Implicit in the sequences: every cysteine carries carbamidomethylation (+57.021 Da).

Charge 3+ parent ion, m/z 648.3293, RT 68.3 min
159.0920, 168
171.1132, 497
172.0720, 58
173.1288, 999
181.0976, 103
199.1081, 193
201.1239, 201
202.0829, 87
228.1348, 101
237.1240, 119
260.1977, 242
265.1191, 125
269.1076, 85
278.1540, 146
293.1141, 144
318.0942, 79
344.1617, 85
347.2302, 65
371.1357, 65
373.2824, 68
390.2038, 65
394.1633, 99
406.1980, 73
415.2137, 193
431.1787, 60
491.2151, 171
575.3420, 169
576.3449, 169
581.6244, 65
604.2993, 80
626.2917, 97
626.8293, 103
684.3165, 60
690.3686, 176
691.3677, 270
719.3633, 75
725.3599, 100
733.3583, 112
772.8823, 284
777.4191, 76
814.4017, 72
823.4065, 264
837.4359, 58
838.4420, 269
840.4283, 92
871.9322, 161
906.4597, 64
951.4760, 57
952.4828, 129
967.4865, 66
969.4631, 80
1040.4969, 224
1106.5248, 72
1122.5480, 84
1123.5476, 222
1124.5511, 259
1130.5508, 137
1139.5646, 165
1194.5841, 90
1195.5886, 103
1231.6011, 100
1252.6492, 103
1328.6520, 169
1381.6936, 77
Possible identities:
1) TVPTYELVAERGPDHMK | 0.99
Modifications: none; Precursor error: +2.2 ppm; Intensity explained: 40%; Bonds covered: 11 of 16; Precursor neutral mass: 1941.966 Da; Order not fixed by the main ion series: T1-V2, E10-R11, G12-D14, M16-K17
Annotated peaks:
173.1288: a2
772.8823: y13^2
823.4065: y14^2
1040.4969: y9
201.1239: b2
415.2137: y3
491.2151: internal PTYE
1139.5646: y10
871.9322: y15^2
278.1540: y2
626.8293: y11^2
1252.6492: y11
394.1633: internal TYE
1122.5480: y10-17
969.4631: y8
604.2993: internal PTYEL
1381.6936: y12
406.1980: internal YEL
814.4017: y14-18^2
581.6244: y15^3
684.3165: y6
Probable co-eluting peptide: VAGNNFDSDIIK [z=2] - b2 171.1132, b3 228.1348, y2 260.1977, y3 373.2824, y5 575.3420, y6 690.3686, y7 837.4359, y8 951.4760

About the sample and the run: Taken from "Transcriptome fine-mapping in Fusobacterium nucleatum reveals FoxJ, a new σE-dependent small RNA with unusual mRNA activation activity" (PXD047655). The sample analysed here came from Fusobacterium nucleatum subsp. nucleatum ATCC 23726. The study maps transcript 5' and 3' ends in Fusobacterium nucleatum and characterises FoxJ, a sigma E-dependent small RNA. Proteomics compared cells overexpressing FoxJ from a plasmid with empty-plasmid controls, by analysis of an excised SDS gel band and by label-free total proteome analysis. Recorded for this sample: strain: ATCC 23726; material: cells; genome: NZ_CP028109.1. The proteins were cleaved with trypsin. Instrument: Orbitrap Fusion; fragmentation: HCD.